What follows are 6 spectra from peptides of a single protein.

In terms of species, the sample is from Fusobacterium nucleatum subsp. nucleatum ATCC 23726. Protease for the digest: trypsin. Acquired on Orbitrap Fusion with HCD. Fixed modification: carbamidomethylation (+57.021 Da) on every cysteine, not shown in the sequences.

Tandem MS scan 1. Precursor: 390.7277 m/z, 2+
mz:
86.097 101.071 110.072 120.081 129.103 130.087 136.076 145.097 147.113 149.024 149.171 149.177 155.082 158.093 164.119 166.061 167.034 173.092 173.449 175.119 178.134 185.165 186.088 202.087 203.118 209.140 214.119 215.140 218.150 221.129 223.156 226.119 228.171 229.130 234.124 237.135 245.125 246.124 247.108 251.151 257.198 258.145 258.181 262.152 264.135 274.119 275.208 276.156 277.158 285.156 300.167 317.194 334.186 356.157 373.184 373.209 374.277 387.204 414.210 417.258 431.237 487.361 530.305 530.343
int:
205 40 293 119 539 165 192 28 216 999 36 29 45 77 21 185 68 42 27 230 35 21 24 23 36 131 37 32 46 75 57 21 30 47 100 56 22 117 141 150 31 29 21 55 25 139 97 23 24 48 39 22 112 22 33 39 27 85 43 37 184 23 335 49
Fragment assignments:
mz,ion
175.119,y1 +R
317.194,y3 +AA
431.237,y4 +N
530.305,y5 +V
334.186,y6 2+ +H
251.151,b2 +IH
158.093,y1-NH3
229.130,y2-NH3
300.167,y3-NH3
414.210,y4-NH3
223.156,a2
285.156,int VNA
86.097,imm(L/I)
110.072,imm(H)
ID: IHVNAAR
Assignment confidence: very strong
Not ruled out: none

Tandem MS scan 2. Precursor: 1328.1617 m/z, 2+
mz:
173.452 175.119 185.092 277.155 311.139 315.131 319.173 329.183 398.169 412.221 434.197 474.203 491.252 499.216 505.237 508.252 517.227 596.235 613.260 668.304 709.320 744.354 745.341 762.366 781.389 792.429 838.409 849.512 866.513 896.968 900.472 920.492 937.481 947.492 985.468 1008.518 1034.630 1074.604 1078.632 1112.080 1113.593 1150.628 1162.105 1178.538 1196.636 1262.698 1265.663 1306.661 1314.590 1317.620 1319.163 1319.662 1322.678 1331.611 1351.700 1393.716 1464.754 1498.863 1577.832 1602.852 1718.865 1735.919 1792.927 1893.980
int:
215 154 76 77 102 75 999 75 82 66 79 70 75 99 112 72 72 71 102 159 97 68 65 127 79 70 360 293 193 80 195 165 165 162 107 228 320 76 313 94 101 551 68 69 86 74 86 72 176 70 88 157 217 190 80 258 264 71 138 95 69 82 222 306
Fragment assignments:
mz,ion
175.119,y1 +R
319.173,y3 +GS
434.197,y4 +D
505.237,y5 +A
668.304,y6 +Y
781.389,y7 +L
838.409,y8 +G
937.481,y9 +V
1008.518,y10 +A
1150.628,y11 +K(me)
1265.663,y12 +D
1322.678,y13 +G
1393.716,y14 +A
1464.754,y15 +A
1577.832,y16 +I
1735.919,y18 +GT
1792.927,y19 +G
896.968,y19 2+
1893.980,y20 +T
947.492,y20 2+
1162.105,y24 2+
762.366,b8
1718.865,b19
315.131,b4-H2O
517.227,b6-H2O
744.354,b8-H2O
745.341,b8-NH3
900.472,b20-H2O 2+
1319.163,prec-H2O 2+
1319.662,prec-NH3 2+
277.155,int LY
329.183,int TNI
ID: GSSTTTNITGGTIAAGDK(me)AVGLYADGSR
Assignment confidence: strong
Not ruled out: none

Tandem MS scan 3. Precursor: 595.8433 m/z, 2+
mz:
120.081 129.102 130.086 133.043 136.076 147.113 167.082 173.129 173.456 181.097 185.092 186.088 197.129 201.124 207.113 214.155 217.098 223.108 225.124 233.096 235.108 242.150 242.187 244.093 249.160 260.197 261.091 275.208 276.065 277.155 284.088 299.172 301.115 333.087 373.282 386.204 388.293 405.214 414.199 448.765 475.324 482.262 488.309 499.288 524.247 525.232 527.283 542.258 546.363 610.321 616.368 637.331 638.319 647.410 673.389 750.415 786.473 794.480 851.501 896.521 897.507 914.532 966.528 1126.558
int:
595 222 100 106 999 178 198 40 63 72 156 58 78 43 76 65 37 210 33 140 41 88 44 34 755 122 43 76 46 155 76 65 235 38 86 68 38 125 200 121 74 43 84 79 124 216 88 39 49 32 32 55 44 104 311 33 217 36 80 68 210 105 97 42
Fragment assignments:
mz,ion
147.113,y1 +K
260.197,y2 +I
373.282,y3 +I
488.309,y4 +D
616.368,y5 +Q
673.389,y6 +G
786.473,y7 +L
914.532,y8 +Q
277.155,b2 +YI
405.214,b3 +Q
129.102,y1-H2O
130.086,y1-NH3
242.187,y2-H2O
896.521,y8-H2O
897.507,y8-NH3
448.765,y8-H2O 2+
249.160,a2
186.088,int GQ
214.155,int IQ-CO
242.150,int IQ
244.093,int QD
299.172,int QLG
301.115,int GQD
414.199,int LGQD
136.076,imm(Y)
ID: YIQLGQDIIK
Assignment confidence: very strong
Not ruled out: none

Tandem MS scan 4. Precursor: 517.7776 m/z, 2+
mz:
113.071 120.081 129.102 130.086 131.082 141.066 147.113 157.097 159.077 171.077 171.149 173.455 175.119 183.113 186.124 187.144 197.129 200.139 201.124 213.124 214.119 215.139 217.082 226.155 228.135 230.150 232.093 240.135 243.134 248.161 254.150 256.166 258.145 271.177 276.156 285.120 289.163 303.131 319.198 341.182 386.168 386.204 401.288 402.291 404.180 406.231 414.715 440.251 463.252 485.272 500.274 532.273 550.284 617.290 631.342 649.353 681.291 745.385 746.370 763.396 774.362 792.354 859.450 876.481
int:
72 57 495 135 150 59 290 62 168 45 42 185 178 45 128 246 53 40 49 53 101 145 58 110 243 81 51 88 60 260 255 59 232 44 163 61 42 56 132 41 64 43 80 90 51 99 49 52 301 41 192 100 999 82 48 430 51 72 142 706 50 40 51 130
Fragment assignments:
mz,ion
147.113,y1 +K
248.161,y2 +T
319.198,y3 +A
406.231,y4 +S
463.252,y5 +G
550.284,y6 +S
649.353,y7 +V
763.396,y8 +N
876.481,y9 +I
159.077,b2 +GT
386.204,b4 +IN
485.272,b5 +V
129.102,y1-H2O
130.086,y1-NH3
230.150,y2-H2O
532.273,y6-H2O
631.342,y7-H2O
745.385,y8-H2O
746.370,y8-NH3
859.450,y9-NH3
141.066,b2-H2O
254.150,b3-H2O
131.082,a2
186.124,int NV-CO
187.144,int TI-CO
197.129,int TI-H2O
200.139,int IN-CO
214.119,int NV
215.139,int TI
228.135,int IN
232.093,int SGS
303.131,int SGSA
ID: GTINVSGSATK
Assignment confidence: very strong
Not ruled out: none

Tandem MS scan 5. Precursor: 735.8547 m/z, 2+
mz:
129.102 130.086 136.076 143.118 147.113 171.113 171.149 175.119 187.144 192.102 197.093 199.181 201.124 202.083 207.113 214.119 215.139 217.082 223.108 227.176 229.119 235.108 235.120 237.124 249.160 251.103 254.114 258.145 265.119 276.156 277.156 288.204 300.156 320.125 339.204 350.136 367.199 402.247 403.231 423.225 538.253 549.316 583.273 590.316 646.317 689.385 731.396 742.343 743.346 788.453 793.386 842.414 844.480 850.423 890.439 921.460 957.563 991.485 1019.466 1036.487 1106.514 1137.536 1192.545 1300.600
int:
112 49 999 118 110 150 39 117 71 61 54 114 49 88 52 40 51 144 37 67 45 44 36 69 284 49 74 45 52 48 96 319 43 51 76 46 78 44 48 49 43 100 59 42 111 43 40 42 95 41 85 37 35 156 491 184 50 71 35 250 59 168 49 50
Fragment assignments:
mz,ion
175.119,y1 +R
288.204,y2 +I
402.247,y3 +N
549.316,y4 +F
850.423,y6 +DW
921.460,y7 +A
1036.487,y8 +N(deam)
1137.536,y9 +T
1300.600,y10 +Y
171.113,b2 +VA
1019.466,y8-NH3
143.118,a2
207.113,int AY-CO
217.082,int TN(deam)
235.108,int AY
237.124,int YT-CO
265.119,int YT
136.076,imm(Y)
ID: VAYTN(deam)ADWFNIR
Assignment confidence: very strong
Not ruled out: none

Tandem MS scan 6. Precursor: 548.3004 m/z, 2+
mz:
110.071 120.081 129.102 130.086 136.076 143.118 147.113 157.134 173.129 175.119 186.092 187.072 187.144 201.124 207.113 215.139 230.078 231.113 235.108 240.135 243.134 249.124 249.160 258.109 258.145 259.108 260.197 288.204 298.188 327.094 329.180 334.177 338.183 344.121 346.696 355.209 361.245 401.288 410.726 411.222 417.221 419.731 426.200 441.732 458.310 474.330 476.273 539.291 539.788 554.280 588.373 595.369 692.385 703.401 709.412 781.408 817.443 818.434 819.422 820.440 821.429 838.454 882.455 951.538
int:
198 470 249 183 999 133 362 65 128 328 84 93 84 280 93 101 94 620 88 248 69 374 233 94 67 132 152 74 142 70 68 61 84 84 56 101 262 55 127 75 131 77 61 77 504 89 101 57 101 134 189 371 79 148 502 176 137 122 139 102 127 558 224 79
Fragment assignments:
mz,ion
175.119,y1 +R
288.204,y2 +I
401.288,y3 +L
458.310,y4 +G
595.369,y5 +H
298.188,y5 2+
709.412,y6 +N
355.209,y6 2+
838.454,y7 +E
419.731,y7 2+
951.538,y8 +I
476.273,y8 2+
258.145,b3 +GSI
692.385,y6-NH3
346.696,y6-NH3 2+
820.440,y7-H2O
821.429,y7-NH3
410.726,y7-H2O 2+
411.222,y7-NH3 2+
240.135,b3-H2O
539.291,prec-H2O 2+
539.788,prec-NH3 2+
110.071,imm(H)
ID: GSIENHGLIR
Assignment confidence: very strong
Not ruled out: none

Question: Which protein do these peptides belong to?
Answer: Autotransporter beta-domain protein (HMPREF0397_1283, D5RDJ8).